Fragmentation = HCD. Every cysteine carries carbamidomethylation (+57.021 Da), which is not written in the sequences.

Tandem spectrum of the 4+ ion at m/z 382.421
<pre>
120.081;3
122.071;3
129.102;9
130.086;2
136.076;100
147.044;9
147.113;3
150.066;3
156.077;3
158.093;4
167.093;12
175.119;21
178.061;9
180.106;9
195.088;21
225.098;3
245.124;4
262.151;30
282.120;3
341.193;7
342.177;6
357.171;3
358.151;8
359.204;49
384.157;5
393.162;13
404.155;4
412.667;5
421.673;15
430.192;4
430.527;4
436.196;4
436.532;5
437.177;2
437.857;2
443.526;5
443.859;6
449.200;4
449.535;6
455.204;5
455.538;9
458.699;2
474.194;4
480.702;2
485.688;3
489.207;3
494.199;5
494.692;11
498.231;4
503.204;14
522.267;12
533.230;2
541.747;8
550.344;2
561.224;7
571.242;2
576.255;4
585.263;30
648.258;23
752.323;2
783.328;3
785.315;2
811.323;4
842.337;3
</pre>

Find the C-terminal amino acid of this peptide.
Arginine, R.

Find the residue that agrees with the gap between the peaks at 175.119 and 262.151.
The peaks are 87.032 apart, matching serine (S) with residue mass 87.032.

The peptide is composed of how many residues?
13 residues in total.

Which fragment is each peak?
175.119	y1 +R
262.151	y2 +S
359.204	y3 +P
180.106	y3²⁺
522.267	y4 +Y
752.323	y6 +DD
498.231	y8²⁺ +SR
541.747	y9²⁺ +S
585.263	y10²⁺ +S
436.196	y11³⁺ +H
455.204	y12³⁺ +G
358.151	b3 +YGH
503.204	b9²⁺
158.093	y1-NH3
245.124	y2-NH3
341.193	y3-H2O
342.177	y3-NH3
533.230	y9-NH3²⁺
576.255	y10-H2O²⁺
437.177	b8-NH3²⁺
494.199	b9-H2O²⁺
494.692	b9-NH3²⁺
167.093	internal-GH-CO
195.088	internal-GH
225.098	internal-HS
282.120	internal-GHS
474.194	internal-SRDD
136.076	imm. Y
436.532	y11³⁺ M+1

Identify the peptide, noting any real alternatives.
YGHSSSRDDYPSR (very high, 99%)

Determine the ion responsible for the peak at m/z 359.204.
m/z 359.204: y3, the last 3 residues (PSR), charge 1+.

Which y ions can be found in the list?
y1, y2, y3, y4, y6, y8, y9, y10, y11 and y12.